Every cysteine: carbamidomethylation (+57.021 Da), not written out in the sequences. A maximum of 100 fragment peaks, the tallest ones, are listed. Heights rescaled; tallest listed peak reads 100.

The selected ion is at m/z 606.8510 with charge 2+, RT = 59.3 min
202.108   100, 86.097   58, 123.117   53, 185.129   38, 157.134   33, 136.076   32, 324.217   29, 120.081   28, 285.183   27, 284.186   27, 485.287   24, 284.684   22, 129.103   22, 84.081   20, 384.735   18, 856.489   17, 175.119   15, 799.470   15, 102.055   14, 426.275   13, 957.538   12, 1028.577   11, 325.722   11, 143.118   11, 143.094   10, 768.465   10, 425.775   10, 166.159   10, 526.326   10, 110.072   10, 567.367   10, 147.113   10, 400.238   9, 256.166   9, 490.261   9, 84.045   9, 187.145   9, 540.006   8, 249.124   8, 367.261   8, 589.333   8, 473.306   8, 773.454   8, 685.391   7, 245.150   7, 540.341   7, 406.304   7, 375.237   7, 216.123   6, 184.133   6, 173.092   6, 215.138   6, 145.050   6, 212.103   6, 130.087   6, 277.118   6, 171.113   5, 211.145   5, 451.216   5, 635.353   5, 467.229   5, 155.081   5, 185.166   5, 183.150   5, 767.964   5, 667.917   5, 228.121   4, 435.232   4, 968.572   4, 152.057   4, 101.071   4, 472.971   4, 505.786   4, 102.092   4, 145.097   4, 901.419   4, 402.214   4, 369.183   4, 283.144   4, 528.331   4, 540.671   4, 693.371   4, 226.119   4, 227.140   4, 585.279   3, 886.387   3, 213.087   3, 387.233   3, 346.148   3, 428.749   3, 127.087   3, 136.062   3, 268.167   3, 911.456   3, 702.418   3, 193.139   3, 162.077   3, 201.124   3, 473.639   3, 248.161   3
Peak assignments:
- 175.12: y1+
- 375.24: y3+
- 490.26: y4+
- 589.33: y5+
- 702.42: y6+
- 799.47: y7+
- 400.24: y7++
- 856.49: y8+
- 428.75: y8++
- 957.54: y9+
- 1028.58: y10+
- 185.13: b2+
- 256.17: b3+
- 685.39: y6-NH3+
- 505.79: y10-H2O++
- 157.13: a2+
- 268.17: internal GPL
- 86.10: immonium L/I
Match: ALATGPLVDSIR
Match probability: 99%
Alternatives: nothing close
Mods: none; Formula: C53H93N15O17; Calculated monoisotopic mass: 1211.6874 Da; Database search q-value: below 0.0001; Protein: phosphoenolpyruvate carboxylase (PPC, D8LTN1); Protein positions: 428-439; Taxon: Ectocarpus siliculosus; Residues whose order the peaks leave open: A1-L2, S10-I11

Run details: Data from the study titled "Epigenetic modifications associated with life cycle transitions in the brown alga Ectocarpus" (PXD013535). This sample is of Ectocarpus siliculosus origin. The study surveys histone post-translational modifications in the brown alga Ectocarpus by mass spectrometry of gel-purified histones. It combines this census with ChIP-seq and RNA-seq of sporophyte and gametophyte generations to relate histone marks to generation-biased gene expression. The deposited runs are identification runs. Sample conditions: strain: Ec32; material: histones from isolated nuclei; extract: acid-extracted histones, SDS-PAGE gel band, protease digest. Proteolysis was carried out with trypsin. The fragmentation method was HCD, and the measurements were made on Q Exactive HF-X.